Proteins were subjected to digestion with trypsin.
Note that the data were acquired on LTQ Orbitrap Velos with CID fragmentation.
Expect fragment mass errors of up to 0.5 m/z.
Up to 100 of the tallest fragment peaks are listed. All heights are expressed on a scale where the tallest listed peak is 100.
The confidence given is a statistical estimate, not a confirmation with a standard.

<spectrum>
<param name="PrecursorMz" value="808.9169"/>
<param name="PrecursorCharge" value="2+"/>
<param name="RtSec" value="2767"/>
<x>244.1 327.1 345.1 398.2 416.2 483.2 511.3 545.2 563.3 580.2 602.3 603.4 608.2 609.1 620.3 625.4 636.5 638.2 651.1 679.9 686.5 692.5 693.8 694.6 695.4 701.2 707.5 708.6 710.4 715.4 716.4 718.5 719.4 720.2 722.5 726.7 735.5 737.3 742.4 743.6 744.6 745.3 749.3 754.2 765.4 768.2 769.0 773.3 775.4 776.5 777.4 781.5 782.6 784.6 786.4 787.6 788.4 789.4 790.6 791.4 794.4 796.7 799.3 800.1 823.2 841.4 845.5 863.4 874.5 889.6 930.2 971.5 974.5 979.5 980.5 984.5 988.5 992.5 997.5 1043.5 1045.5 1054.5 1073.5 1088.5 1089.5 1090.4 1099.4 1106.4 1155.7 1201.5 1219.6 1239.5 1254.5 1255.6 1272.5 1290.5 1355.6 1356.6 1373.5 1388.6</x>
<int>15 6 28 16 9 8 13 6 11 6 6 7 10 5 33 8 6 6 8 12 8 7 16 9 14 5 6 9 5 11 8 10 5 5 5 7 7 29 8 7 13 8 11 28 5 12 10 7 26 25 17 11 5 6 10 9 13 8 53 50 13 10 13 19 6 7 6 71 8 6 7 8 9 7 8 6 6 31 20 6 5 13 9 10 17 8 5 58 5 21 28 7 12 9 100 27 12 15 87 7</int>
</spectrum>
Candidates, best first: {"GAVVALNEGGEGFATPK": "99%"}
Modified residues: none
Chemical formula: C71H113N19O24
Theoretical neutral mass: 1615.8206 Da
Precursor mass error: -0.8 ppm
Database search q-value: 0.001
Neutral mass: 1615.819 Da
Ions assigned:
* 244.1 = y2
* 345.1 = y3
* 416.2 = y4
* 563.3 = y5
* 620.3 = y6
* 749.3 = y7
* 863.4 = y9
* 992.5 = y10
* 1106.4 = y11
* 1219.6 = y12
* 1290.5 = y13
* 695.4 = y14^2+
* 398.2 = b5
* 511.3 = b6
* 625.4 = b7
* 754.2 = b8
* 997.5 = b11
* 1054.5 = b12
* 1201.5 = b13
* 1272.5 = b14
* 1373.5 = b15
* 545.2 = y5-H2O
* 602.3 = y6-H2O
* 845.5 = y9-H2O
* 1089.5 = y11-NH3
* 608.2 = b7-NH3
* 737.3 = b8-NH3
* 794.4 = b9-NH3
* 979.5 = b11-H2O
* 980.5 = b11-NH3
* 1254.5 = b14-H2O
* 1355.6 = b15-H2O
* 1356.6 = b15-NH3
* 483.2 = a6
* 800.1 = prec-H2O^2+
* 609.1 = b7-NH3 iso1
* 1090.4 = y11-NH3 iso1